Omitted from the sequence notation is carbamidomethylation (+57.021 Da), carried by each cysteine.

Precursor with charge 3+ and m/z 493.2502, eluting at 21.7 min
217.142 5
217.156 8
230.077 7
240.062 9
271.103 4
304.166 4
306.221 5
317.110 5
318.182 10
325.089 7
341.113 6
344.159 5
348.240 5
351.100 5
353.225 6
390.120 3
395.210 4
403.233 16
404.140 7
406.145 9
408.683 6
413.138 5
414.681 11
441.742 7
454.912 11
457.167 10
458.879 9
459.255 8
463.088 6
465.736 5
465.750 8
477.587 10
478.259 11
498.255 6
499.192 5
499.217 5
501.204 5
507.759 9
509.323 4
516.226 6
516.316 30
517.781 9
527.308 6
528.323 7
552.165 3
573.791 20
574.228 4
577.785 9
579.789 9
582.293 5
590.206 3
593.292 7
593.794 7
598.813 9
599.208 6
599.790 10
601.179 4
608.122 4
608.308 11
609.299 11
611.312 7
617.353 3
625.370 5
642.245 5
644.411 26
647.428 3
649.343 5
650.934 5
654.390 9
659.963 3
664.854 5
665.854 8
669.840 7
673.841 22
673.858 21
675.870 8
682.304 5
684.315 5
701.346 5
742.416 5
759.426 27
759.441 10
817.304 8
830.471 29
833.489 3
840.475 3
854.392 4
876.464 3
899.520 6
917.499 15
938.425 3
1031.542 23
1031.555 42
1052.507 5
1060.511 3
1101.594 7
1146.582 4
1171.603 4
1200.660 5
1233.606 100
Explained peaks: 304.17: y_2 | 317.11: int(SDN) | 403.23: y_3 | 404.14: int(SDNS) | 459.26: y_8^2 | 507.76: y_9-17^2 | 516.32: y_4 | 573.79: y_10^2 | 608.31: y_11-18^2 | 644.41: y_5 | 664.85: y_12-18^2 | 673.84: y_12^2 | 742.42: y_6-17 | 759.44: y_6 | 817.30: b_8-17 | 830.47: y_7 | 917.50: y_8 | 1031.54: y_9 | 1146.58: y_10 | 1233.61: y_11
Potential peptides:
1) MISDNSADKLVER	high
Chemical formula: C60H104N18O23S; Mass error: +3.1 ppm; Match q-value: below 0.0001; Measured neutral mass: 1476.729 Da

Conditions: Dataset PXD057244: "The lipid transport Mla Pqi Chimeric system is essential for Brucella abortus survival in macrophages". The sample under study is from Brucella abortus. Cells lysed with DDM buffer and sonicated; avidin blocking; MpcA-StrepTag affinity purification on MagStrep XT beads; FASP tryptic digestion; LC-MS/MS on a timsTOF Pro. The proteins were cleaved with trypsin. The peptides were measured on timsTOF Pro.